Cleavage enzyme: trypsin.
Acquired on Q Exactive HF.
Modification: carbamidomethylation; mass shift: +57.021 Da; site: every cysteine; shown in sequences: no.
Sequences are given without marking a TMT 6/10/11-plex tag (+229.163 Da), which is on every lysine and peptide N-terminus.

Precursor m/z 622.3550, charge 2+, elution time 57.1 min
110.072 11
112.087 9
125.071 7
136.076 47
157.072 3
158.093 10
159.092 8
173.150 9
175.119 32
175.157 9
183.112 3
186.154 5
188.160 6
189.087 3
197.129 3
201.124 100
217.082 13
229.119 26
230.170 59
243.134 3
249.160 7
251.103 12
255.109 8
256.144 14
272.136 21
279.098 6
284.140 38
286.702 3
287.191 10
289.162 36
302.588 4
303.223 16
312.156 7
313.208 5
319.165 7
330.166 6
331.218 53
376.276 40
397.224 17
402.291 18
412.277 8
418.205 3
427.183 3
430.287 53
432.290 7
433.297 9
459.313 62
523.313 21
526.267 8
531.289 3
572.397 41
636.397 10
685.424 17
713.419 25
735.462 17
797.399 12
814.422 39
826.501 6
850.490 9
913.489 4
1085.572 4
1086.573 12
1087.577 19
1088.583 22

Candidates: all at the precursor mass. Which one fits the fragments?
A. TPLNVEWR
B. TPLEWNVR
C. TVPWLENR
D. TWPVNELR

Candidate C, TVPWLENR.

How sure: 99%
Marked peaks: immonium R-17 (112.087); y1-17 (158.093); immonium W (159.092); y1 (175.119); intact tag (230.170); y2-17 (272.136); y2 (289.162); a1 (303.223); b1 (331.218); int. PWL (397.224); a2 (402.291); b2-18 (412.277); y3 (418.205); b2 (430.287); int. PWLE (526.267); y4 (531.289); a4 (685.424); b4 (713.419); y6-17 (797.399); y6 (814.422); b5 (826.501); y7 (913.489)